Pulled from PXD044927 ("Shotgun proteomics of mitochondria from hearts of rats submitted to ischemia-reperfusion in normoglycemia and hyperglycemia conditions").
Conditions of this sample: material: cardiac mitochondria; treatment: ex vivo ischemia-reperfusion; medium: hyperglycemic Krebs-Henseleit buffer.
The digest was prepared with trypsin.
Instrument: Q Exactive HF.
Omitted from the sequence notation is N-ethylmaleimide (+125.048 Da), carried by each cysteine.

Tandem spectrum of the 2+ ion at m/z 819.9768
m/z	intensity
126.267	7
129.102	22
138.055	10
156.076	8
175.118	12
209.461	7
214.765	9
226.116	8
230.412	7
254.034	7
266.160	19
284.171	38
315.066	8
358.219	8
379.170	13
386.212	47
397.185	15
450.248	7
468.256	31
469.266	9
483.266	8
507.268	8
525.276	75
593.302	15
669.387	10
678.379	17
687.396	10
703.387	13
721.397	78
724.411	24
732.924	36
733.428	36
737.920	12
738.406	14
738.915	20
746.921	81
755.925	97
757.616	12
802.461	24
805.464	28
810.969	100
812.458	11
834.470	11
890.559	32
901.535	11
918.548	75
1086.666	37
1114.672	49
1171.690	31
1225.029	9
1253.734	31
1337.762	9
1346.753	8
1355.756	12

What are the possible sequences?
RTQPPPKLPVGPSHK (prob. 0.99)

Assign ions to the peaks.
284.171 -> y2, 468.256 -> y4, 525.276 -> y5, 721.397 -> y7, 1253.734 -> y12, 386.212 -> b3, 483.266 -> b4, 805.464 -> b7, 918.548 -> b8, 1114.672 -> b10, 1171.690 -> b11, 746.921 -> b14(2+), 129.102 -> y1-H2O, 266.160 -> y2-H2O, 450.248 -> y4-H2O, 507.268 -> y5-H2O, 703.387 -> y7-H2O, 732.924 -> y14-H2O(2+), 1337.762 -> b13-H2O, 669.387 -> b13-H2O(2+), 737.920 -> b14-H2O(2+), 738.406 -> b14-NH3(2+), 358.219 -> a3, 890.559 -> a8, 810.969 -> precursor-H2O(2+), 226.116 -> int. QP, 379.170 -> int. GPSH, 733.428 -> y14-H2O(2+) iso1

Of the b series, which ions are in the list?
b3, b4, b7, b8, b10, b11 and b14.

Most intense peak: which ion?
Assignment for m/z 810.969: precursor-H2O(2+), i.e. the whole peptide after loss of water.

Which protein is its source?
NADH dehydrogenase [ubiquinone] 1 alpha subcomplex subunit 7 (Ndufa7, F7FE81), residues 34 to 48.

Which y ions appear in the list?
y2, y4, y5, y7 and y12.